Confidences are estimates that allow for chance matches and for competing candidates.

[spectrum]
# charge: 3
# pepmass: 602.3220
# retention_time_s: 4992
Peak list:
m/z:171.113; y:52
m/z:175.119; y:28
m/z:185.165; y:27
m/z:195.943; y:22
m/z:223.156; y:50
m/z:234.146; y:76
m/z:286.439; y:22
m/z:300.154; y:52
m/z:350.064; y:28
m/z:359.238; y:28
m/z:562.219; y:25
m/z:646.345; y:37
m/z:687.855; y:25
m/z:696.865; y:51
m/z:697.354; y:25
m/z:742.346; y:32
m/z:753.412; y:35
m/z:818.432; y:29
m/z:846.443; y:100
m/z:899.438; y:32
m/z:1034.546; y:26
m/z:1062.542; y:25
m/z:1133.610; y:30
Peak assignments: 234.146: y2 +SK; 1034.546: y9; 1133.610: y10 +V; 646.345: y12++ +GT; 696.865: y13++ +T; 753.412: y14++ +L; 846.443: y16++ +GE; 171.113: b2 +LG; 300.154: b3 +E; 687.855: y13-H2O++
Top hit: LGELTGTVKESLDEVSK
Assignment confidence: high
PTMs: none | Formula: C77H133N19O30 | Calculated mass: 1803.9466 Da | Error: -1.3 ppm | Intensity explained: 56% | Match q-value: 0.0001 | Protein match: Mitochondrial import inner membrane translocase subunit TIM44 (Timm44, O35857) | Location: 122-138 | Species: Mus musculus | Observed mass: 1803.944 Da

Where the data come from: Sample origin: Mus musculus. Proteins were digested with trypsin. Note that the data were acquired on Orbitrap Exploris 480 with HCD fragmentation.